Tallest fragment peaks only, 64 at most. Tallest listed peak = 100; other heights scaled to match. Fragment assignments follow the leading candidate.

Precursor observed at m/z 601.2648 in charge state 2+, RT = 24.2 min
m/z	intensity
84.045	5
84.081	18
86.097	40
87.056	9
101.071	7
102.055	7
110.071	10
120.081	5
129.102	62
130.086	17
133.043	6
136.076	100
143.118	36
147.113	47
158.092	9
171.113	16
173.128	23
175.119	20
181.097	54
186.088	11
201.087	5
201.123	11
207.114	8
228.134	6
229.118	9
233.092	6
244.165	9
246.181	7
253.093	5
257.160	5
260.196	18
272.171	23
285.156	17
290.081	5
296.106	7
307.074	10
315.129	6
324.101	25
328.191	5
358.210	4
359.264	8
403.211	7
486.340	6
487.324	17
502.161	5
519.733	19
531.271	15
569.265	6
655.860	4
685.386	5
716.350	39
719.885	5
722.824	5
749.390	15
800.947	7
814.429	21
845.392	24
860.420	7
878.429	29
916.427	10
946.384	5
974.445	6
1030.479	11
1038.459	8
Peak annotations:
| m/z | ion |
|---|---|
| 147.113 | y1+ +K |
| 260.196 | y2+ +I |
| 359.264 | y3+ +V |
| 487.324 | y5+ +GA |
| 244.165 | y5++ |
| 749.390 | y7+ +M(+15.99)D |
| 878.429 | y8+ +E |
| 1038.459 | y9+ +C(+57.02) |
| 519.733 | y9++ |
| 324.101 | b2+ +YC(+57.02) |
| 129.102 | y1-H2O+ |
| 130.086 | y1-NH3+ |
| 685.386 | y7-CH4SO+ |
| 814.429 | y8-CH4SO+ |
| 860.420 | y8-H2O+ |
| 296.106 | a2+ |
| 569.265 | p-CH4SO++ |
| 228.134 | int GAV |
| 84.045 | E-H2O immonium |
| 84.081 | K-NH3 immonium |
| 86.097 | L/I immonium |
| 102.055 | E immonium |
| 133.043 | C(cam) immonium |
| 136.076 | Y immonium |
Likeliest peptide: YC(+57.02)EM(+15.99)DGAVIK (99%)
Modifications: carbamidomethylation on C2 and oxidation on M4
Molecular formula: C50H80N12O18S2
Calculated mass: 1200.5155 Da
Precursor mass error: -0.4 ppm
Matched intensity: 51%
Backbone bonds with an ion: 7 of 9
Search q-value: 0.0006
Observed mass: 1200.515 Da
Residues the ladder does not order: M4-D5, G6-A7
Likely also present: GINAEGQGAMPR [z=2] - b2+ 171.113, y1+ 175.119, y2+ 272.171, b3+ 285.156, y3+ 403.211, y5+ 531.271, y7+ 716.350, y8+ 845.392, y9+ 916.427, y10+ 1030.479

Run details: Peptides were generated by digestion with trypsin.